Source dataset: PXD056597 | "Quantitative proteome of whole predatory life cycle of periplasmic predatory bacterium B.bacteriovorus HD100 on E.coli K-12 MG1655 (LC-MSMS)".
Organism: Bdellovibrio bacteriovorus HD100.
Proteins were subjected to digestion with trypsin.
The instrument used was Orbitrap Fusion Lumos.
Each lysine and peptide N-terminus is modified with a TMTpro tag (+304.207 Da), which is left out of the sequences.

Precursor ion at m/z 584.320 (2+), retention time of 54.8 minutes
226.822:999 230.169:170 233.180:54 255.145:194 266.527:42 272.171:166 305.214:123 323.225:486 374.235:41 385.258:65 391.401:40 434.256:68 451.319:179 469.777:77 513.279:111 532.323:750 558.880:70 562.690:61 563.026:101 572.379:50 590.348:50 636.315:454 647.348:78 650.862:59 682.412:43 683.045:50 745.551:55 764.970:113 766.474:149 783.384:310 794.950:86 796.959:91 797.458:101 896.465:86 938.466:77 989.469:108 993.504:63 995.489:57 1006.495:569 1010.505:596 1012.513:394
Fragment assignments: 272.171 [y2], 385.258 [y3], 532.323 [y4], 647.348 [y5], 636.315 [b3], 783.384 [b4], 896.465 [b5], 255.145 [y2-NH3], 305.214 [whole tag]
Best candidate: SEDFIPR
Match confidence: 0.99
Other candidates: none
Modified residues: only the fixed ones
Chemical formula: C46[13C]7H83N11[15N]2O16
Calculated monoisotopic mass: 1166.6256 Da
Matched intensity: 30%
Source protein: Putative transcriptional regulator (Bd1722, Q6MMB4)
Position in protein: 83-89
Protein's organism: Bdellovibrio bacteriovorus
Neutral mass: 1166.625 Da
Order not fixed by the main ion series: S1-E2, P6-R7